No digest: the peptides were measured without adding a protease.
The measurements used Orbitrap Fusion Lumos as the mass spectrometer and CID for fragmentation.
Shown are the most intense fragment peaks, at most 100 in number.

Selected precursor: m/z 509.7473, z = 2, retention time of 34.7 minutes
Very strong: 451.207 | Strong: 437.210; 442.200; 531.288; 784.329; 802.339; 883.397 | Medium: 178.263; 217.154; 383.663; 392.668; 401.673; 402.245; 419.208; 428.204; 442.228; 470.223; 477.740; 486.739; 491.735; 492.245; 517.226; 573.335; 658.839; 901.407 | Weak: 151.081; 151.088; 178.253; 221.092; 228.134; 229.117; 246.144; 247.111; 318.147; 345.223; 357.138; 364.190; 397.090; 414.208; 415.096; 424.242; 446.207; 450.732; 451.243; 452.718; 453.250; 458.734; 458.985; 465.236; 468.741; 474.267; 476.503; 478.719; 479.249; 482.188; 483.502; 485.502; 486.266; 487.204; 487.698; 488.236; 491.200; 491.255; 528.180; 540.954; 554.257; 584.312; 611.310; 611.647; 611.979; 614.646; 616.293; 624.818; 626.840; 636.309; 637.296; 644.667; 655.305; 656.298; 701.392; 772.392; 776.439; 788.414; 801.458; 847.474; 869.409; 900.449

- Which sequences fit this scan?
  ETSHVTM(ox)VV
Confidence: 99%
Could also be: none in contention

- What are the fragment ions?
  217.154 -> y2, 247.111 -> internal M(ox)V, 364.190 -> y3, 392.668 -> b7-H2O++, 401.673 -> b7++, 442.200 -> b8-H2O++, 451.207 -> b8++, 465.236 -> y4, 554.257 -> b5, 637.296 -> b6-H2O, 655.305 -> b6, 784.329 -> b7-H2O, 802.339 -> b7, 883.397 -> b8-H2O, 901.407 -> b8
Probable co-eluting peptide: SNSDVIRQV (2+, m/z 509.27): 246.144 -> y2, 402.245 -> y3, 616.293 -> b6, 772.392 -> b7, 900.449 -> b8